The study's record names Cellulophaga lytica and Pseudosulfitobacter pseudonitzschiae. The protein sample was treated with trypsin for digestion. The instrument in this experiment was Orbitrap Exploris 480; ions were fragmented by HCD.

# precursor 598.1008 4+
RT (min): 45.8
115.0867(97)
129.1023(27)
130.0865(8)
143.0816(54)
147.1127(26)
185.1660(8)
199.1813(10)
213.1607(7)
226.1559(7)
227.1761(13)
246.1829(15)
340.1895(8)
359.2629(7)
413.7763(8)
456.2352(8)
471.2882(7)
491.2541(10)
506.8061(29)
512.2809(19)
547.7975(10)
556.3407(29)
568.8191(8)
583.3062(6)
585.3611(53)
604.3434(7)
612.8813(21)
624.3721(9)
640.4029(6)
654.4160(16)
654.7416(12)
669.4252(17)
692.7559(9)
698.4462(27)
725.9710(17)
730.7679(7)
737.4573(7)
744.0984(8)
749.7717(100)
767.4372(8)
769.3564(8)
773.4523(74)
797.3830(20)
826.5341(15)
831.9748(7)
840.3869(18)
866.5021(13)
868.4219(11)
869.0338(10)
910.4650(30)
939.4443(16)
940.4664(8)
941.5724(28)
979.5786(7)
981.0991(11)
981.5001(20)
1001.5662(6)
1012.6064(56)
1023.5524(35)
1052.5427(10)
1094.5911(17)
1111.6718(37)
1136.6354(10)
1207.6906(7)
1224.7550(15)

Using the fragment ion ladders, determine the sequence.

The 4+ precursor ion, m/z 598.1008, has neutral mass 2388.374 Da.

With water plus a proton (19.018) as the starting point, the y ladder from the C-terminus reads:
y1 147.1127: +128.0949 = K
y2 246.1829: +99.0702 = V
y3 359.2629: +113.0800 = L/I
y5 585.3611: +226.0982 = a gap (could be E + P, in either order)
y6 698.4462: +113.0851 = L/I
y7 826.5341: +128.0879 = K
y8 941.5724: +115.0383 = D
y9 1012.6064: +71.0340 = A
y10 1111.6718: +99.0654 = V
y11 1224.7550: +113.0832 = L/I
From the end of the y ladder to the whole peptide (MH+): 1164.63 = a gap that this step does not resolve

b ladder (N-terminus first), start = proton (1.007):
b2 143.0816: +142.0743 = maybe A + A
b? 769.3564: +626.2748 = a gap that this step does not resolve
b? 840.3869: +71.0305 = A
b? 939.4443: +99.0574 = V
b? 1052.5427: +113.0984 = L/I

From b 1052.5427, y 1224.7550 and the neutral mass: 113.09 = L/I

That gives [gap 142.0743][gap 626.2748]AVLLLVADKL[gap 226.0982]LVK; these steps do not settle the rest. L = Leu or Ile.

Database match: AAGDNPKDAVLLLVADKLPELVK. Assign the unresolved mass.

AA weighs 142.074, for the gap of 142.0743.
GDNPKD weighs 626.266, for the gap of 626.2748.
PE weighs 226.095, for the gap of 226.0982.
The peptide's calculated mass is 2388.363 Da.

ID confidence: 0.99
Explained peaks: a2 = 115.0867; y1-18 = 129.1023; y1-17 = 130.0865; b2 = 143.0816; y1 = 147.1127; internal-VL-28 = 185.1660; internal-LL-28 = 199.1813; internal-VL = 213.1607; internal-PK = 226.1559; internal-LL = 227.1761; y2 = 246.1829; internal-LPE = 340.1895; y3 = 359.2629; y7^2 = 413.7763; y8^2 = 471.2882; y9^2 = 506.8061; y10^2 = 556.3407; b12^2 = 583.3062; y5 = 585.3611; y11^2 = 612.8813; internal-PKDAVL = 624.3721; y18^3 = 654.4160; y12^2 = 669.4252; y6 = 698.4462; y13^2 = 725.9710; y20^3 = 730.7679; y21^3 = 749.7717; b8 = 769.3564; y22^3 = 773.4523; y7 = 826.5341; b9 = 840.3869; b10 = 939.4443; y8 = 941.5724; y18^2 = 981.0991; y9 = 1012.6064; b11 = 1052.5427; y10 = 1111.6718; y11 = 1224.7550